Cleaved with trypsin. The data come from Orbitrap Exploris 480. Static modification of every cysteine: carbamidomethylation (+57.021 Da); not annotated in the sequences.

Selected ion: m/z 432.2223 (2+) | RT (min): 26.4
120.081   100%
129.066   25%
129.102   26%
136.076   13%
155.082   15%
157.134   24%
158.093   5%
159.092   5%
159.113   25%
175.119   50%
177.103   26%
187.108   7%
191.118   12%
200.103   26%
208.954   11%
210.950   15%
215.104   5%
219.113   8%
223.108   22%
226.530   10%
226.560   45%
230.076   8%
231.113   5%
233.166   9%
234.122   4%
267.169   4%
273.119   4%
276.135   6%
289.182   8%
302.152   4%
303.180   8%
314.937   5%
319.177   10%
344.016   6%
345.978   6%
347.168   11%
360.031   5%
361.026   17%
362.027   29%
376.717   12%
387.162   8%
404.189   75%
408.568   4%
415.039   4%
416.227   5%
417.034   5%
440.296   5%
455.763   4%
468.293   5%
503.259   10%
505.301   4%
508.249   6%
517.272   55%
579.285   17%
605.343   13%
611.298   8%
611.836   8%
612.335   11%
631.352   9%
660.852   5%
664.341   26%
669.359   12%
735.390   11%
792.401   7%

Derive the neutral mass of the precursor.
With 1.00728 as the proton mass, (m/z − 1.00728) × 2 = 862.430 Da.

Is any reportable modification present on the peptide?
The answer is no.

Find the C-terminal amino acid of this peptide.
Arginine, written R.

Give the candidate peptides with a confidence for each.
AGAFLGGDR [high, 99%]

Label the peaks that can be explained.
120.08 F immonium, 404.19 y4, 517.27 b6, 175.12 y1, 200.10 b3, 664.34 y6, 129.07 b2, 191.12 int. AF-CO, 347.17 b4, 319.18 a4, 219.11 int. AF, 230.08 int. GGD, 387.16 y4-NH3, 792.40 y8, 276.14 int. GAF, 158.09 y1-NH3, 273.12 y2-NH3

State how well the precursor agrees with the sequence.
theoretical_mz=432.2221; error=+0.4 ppm.

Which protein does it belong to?
T-complex protein 1 subunit alpha (DAEQUDRAFT_751074, A0A165Q6P1, Daedalea quercina), residues 8 to 16 (other genes whose proteins hold it: 1).

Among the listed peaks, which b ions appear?
b2, b3, b4 and b6.

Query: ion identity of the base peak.
Identity of m/z 120.081: F immonium - the immonium ion of phenylalanine.